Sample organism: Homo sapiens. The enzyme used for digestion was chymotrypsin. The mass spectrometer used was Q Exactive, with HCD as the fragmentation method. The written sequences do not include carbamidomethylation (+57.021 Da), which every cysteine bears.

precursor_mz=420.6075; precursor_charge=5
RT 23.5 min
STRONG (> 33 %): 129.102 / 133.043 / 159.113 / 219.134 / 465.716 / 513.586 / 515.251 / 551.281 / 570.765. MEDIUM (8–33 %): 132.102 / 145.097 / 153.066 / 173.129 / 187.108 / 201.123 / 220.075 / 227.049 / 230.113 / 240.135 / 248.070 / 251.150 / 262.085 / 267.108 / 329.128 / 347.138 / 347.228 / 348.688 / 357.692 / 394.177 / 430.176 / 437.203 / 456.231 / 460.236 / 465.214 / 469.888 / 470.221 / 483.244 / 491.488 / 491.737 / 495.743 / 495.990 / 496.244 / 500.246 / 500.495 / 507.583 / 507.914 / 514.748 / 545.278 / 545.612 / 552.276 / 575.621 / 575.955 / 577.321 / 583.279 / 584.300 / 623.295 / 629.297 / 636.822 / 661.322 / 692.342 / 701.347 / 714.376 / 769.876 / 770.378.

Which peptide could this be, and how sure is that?
TCSVLHEGLHNHHTEKSL (confident)

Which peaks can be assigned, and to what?
513.586: y13^3
551.281: y14^3
219.134: y2
133.043: C(cam) immonium
132.102: y1
262.085: b2
357.692: y6^2
701.347: y12^2
577.321: y5
347.138: internal CSV
347.228: y3
770.378: y13^2 iso1
714.376: y6
201.123: y2-H2O
348.688: y6-H2O^2
636.822: y11^2
692.342: y12-H2O^2
329.128: internal CSV-H2O
483.244: y8^2
430.176: b4-H2O
769.876: y13^2
584.300: y15^3

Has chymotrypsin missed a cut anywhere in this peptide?
Yes, 2; the enzyme did not cut after L5 and L9.